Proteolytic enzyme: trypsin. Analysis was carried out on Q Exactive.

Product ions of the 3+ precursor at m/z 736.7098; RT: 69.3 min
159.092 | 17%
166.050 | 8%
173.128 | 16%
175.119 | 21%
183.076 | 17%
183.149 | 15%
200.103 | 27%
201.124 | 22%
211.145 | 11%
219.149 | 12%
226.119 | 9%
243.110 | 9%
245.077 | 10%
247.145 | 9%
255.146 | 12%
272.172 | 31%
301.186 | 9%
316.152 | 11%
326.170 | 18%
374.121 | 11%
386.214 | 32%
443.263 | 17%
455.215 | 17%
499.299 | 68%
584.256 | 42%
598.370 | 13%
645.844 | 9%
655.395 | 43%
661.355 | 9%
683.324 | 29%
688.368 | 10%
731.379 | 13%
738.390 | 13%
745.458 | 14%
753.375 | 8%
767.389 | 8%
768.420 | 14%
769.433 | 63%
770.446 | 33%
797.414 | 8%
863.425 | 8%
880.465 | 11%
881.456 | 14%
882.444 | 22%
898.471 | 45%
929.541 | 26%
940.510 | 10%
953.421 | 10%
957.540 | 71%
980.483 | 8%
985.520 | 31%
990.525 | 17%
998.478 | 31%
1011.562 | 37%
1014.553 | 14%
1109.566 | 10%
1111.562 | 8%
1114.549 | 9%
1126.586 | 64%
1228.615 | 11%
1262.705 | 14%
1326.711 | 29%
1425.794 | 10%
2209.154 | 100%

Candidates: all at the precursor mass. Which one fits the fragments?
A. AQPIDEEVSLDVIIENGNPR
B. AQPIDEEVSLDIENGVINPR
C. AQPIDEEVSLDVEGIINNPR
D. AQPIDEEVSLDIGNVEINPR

Choice B (AQPIDEEVSLDIENGVINPR). The b and y ion matches total 8 for A, 13 for B, 8 for C and 10 for D.

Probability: 0.99
Ions assigned: {"y1+": 175.119, "b2-NH3+": 183.076, "b2+": 200.103, "y2-NH3+": 255.146, "y2+": 272.172, "EVS internal": 316.152, "PID internal": 326.170, "DEE internal": 374.121, "y3+": 386.214, "PIDE internal": 455.215, "y4+": 499.299, "PIDEE internal": 584.256, "y5+": 598.370, "y6+": 655.395, "PIDEEV internal": 683.324, "y7+": 769.433, "y8-H2O+": 880.465, "y8-NH3+": 881.456, "y8+": 898.471, "y9+": 1011.562, "y10-NH3+": 1109.566, "y10+": 1126.586, "y12+": 1326.711, "y13+": 1425.794}